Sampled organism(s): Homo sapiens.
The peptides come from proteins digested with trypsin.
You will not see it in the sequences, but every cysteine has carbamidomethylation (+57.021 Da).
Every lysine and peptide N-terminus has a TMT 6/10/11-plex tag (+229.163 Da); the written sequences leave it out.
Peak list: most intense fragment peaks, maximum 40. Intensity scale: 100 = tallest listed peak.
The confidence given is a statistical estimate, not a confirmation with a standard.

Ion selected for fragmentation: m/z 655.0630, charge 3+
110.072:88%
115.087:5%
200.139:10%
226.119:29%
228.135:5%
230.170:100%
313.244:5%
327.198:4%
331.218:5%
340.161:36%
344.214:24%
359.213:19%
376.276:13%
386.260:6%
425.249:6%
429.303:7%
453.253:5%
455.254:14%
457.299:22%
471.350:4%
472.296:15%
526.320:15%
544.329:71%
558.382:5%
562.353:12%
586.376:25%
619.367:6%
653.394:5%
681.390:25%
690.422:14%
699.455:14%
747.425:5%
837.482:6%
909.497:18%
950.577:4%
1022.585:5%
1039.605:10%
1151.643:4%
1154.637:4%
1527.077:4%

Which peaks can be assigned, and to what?
344.214 = b1, 457.299 = b2, 544.329 = b3, 681.390 = b4, 909.497 = b6, 455.254 = b6++, 1022.585 = b7, 690.422 = b8++, 526.320 = b3-H2O, 429.303 = a2, 653.394 = a4, 200.139 = internal-NI-CO, 226.119 = internal-PQ, 228.135 = internal-NI, 340.161 = internal-PQN, 471.350 = internal-LK, 586.376 = internal-DLK, 110.072 = immonium H, 230.170 = cleaved tag

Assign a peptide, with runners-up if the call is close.
NISHLDLKPQNIL
Certainty: firm

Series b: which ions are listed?
b1, b2, b3, b4, b6, b7 and b8.